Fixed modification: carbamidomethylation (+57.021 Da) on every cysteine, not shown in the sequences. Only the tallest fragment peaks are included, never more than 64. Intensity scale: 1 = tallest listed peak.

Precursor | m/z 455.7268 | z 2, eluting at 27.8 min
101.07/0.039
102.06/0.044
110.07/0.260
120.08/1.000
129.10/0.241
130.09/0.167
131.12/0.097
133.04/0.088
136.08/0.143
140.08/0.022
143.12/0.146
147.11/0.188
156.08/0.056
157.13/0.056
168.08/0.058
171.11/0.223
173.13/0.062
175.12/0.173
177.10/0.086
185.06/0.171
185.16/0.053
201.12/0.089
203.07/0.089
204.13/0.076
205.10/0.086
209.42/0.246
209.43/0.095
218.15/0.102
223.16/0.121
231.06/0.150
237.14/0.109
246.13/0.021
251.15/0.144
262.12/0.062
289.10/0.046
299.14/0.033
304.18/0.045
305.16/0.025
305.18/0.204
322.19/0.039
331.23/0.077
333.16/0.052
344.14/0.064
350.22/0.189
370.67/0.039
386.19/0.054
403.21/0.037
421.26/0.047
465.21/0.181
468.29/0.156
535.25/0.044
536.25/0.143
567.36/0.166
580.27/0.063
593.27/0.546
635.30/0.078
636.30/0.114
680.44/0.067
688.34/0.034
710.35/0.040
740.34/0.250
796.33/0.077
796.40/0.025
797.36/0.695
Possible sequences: {"IGFGACTGK": 0.99}
PTMs: only the fixed ones; Molecular formula: C39H63N11O12S; Share of listed intensity explained: 54%; Backbone bonds with an ion: 8 of 8; Protein: Fumarylacetoacetase (BOX15_Mlig033367g2, A0A267GRP9); Residues: 407-415; Taxon: Macrostomum lignano; Measured neutral mass: 909.439 Da; Order not fixed by the main ion series: none
Assignments:
ion	m/z
imm. F	120.08
y1-H2O	129.10
y1-NH3	130.09
imm. C(cam)	133.04
a2	143.12
y1	147.11
b2	171.11
internal GF-CO	177.10
y2	204.13
internal GF	205.10
internal GFG	262.12
internal GAC	289.10
y3	305.18
internal GFGA	333.16
y7²⁺	370.67
y4	465.21
y5	536.25
y6	593.27
y7	740.34
y8	797.36
Probable co-eluting peptide: DDLVHIAK, 2+, precursor 455.75. Ions: y2 218.15, b2 231.06, y3 331.23, b3 344.14, y4 468.29, y5 567.36, b5 580.27, y6 680.44

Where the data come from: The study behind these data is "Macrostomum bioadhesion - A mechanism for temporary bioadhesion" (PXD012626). The material is from Macrostomum lignano. Conditions of this sample: strain: DV1; material: tail tissue; extract: deglycosylated. Cleavage enzyme: trypsin. Instrument used: Q Exactive. Fragmentation used: HCD.